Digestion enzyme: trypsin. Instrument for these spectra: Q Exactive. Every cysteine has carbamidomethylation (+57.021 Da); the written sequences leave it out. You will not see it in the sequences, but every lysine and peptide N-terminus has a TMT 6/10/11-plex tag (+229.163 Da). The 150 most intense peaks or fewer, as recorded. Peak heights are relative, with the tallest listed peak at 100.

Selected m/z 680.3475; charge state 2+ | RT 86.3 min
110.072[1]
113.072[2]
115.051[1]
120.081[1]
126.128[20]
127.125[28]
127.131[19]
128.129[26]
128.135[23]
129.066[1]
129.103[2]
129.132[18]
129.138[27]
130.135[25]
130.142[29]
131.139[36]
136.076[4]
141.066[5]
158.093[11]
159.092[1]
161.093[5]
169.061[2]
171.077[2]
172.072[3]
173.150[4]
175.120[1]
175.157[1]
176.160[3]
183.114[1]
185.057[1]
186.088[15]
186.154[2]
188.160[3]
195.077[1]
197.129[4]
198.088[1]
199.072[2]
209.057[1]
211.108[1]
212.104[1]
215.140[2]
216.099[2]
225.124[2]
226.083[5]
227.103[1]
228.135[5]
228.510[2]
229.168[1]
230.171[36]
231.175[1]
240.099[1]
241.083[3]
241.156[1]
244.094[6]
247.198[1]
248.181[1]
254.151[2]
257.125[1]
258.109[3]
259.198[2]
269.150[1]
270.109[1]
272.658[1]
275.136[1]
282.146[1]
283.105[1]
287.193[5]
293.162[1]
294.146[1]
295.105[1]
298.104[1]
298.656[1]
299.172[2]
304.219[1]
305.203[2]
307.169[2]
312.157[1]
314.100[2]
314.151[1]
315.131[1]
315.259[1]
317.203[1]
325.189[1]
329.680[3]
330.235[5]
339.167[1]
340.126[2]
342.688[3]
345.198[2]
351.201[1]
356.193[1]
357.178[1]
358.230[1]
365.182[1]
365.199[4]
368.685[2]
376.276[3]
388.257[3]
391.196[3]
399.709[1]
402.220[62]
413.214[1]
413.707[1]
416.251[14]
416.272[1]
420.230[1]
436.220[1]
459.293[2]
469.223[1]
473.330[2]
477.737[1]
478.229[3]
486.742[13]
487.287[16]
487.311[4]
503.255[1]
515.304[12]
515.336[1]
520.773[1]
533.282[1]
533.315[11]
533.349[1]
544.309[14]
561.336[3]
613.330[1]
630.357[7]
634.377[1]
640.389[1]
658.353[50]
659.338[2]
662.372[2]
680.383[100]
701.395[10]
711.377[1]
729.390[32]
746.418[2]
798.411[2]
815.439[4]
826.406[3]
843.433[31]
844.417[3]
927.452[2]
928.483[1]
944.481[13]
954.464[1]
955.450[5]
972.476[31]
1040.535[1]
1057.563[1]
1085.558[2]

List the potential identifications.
{"WAGNANELNAA": "near certain, 99%"}

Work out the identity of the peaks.
m/z 658.353: b4
m/z 230.171: tag ion
m/z 131.139: reporter
m/z 729.390: b5
m/z 843.433: b6
m/z 972.476: b7
m/z 130.142: reporter
m/z 127.125: reporter
m/z 129.138: reporter
m/z 128.129: reporter
m/z 130.135: reporter
m/z 128.135: reporter
m/z 126.128: reporter
m/z 127.131: reporter
m/z 129.132: reporter
m/z 487.287: b2
m/z 416.251: b1
m/z 544.309: b3
m/z 944.481: a7
m/z 701.395: a5
m/z 630.357: a4
m/z 161.093: y2
m/z 955.450: b7-NH3
m/z 815.439: a6
m/z 388.257: a1
m/z 826.406: b6-NH3
m/z 258.109: y3-NH3
m/z 459.293: a2
m/z 299.172: internal LNA
m/z 1085.558: b8
m/z 275.136: y3
m/z 315.131: internal ANE
m/z 1057.563: a8
m/z 711.377: b5-H2O
m/z 357.178: internal NEL
m/z 339.167: internal NEL-H2O
m/z 954.464: b7-H2O
m/z 231.175: tag ion 13C
m/z 257.125: y3-H2O
m/z 159.092: immonium W

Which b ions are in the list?
b1, b2, b3, b4, b5, b6, b7 and b8.

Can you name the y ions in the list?
y2 and y3.

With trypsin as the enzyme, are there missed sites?
No missed cleavages.

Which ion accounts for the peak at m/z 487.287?
m/z 487.287 is due to b2, that is, the first 2 residues (WA), charge 1+.